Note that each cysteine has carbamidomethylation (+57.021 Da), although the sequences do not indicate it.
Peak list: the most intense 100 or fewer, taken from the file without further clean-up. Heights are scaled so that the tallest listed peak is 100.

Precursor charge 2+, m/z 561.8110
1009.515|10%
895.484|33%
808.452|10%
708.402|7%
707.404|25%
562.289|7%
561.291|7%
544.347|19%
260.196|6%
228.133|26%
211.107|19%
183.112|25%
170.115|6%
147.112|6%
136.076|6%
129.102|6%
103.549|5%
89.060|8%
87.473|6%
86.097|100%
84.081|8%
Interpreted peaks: y1 = 147.112; y2 = 260.196; y5 = 544.347; y6 = 707.404; y7 = 808.452; y8 = 895.484; b2 = 228.133; y1-H2O = 129.102; b2-NH3 = 211.107; K-NH3 immonium = 84.081; L/I immonium = 86.097; Y immonium = 136.076; y6 M+1 = 708.402
Call: LNSTYGNILK 99%
Theoretical neutral mass: 1121.6081 Da | Precursor mass error: -0.6 ppm | Bonds covered: 6 of 9 | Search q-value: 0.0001 | Source protein: glutathione-disulfide reductase (CHLRE_06g262100v5, A0A2K3DMT3) | Organism: Chlamydomonas reinhardtii | Observed mass: 1121.607 Da | Order taken from the database: L1-N2, G6-I8

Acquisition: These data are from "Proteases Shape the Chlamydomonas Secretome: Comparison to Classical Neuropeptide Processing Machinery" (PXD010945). Source organism: Chlamydomonas reinhardtii. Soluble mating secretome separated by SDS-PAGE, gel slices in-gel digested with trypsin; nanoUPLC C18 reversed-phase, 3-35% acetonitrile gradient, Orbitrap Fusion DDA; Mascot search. The sample: material: soluble secretome of mating gametes; extract: SDS-PAGE gel slice, tryptic digest. Enzyme used for proteolysis: trypsin. The data come from Orbitrap Fusion.